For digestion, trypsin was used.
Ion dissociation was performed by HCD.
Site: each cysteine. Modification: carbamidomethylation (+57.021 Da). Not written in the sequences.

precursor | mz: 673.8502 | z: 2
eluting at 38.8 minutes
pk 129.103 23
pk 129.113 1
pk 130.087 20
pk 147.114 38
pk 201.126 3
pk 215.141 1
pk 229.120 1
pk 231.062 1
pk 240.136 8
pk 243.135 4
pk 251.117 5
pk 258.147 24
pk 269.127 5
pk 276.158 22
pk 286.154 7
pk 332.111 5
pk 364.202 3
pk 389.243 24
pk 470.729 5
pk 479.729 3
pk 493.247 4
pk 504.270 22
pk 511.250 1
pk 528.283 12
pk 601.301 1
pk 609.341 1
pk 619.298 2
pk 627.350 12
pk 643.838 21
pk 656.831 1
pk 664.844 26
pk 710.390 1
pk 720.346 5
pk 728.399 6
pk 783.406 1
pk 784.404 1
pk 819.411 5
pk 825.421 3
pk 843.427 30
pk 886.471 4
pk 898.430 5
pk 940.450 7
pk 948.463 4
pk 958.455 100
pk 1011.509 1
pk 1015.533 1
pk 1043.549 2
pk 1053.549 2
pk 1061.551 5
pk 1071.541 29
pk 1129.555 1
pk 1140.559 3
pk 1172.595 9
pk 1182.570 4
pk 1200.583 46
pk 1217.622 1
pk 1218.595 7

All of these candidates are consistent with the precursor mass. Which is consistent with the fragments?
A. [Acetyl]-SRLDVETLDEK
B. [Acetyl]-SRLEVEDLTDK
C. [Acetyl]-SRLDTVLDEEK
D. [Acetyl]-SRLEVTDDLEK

Candidate D, [Acetyl]-SRLEVTDDLEK.

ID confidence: confident
Identified fragments:
  129.103 y1-H2O
  130.087 y1-NH3
  147.114 y1
  201.126 internal VT
  215.141 internal LE-CO
  229.120 internal EV
  231.062 internal DD
  243.135 internal LE
  258.147 y2-H2O
  269.127 b2-NH3
  276.158 y2
  286.154 b2
  332.111 internal TDD
  389.243 y3
  470.729 b8-H2O++
  479.729 b8++
  504.270 y4
  511.250 b4-NH3
  528.283 b4
  609.341 b5-H2O
  619.298 y5
  627.350 b5
  664.844 p-H2O++
  710.390 b6-H2O
  720.346 y6
  728.399 b6
  819.411 y7
  825.421 b7-H2O
  843.427 b7
  940.450 b8-H2O
  948.463 y8
  958.455 b8
  1043.549 a9
  1061.551 y9
  1071.541 b9
  1172.595 a10
  1182.570 b10-H2O
  1200.583 b10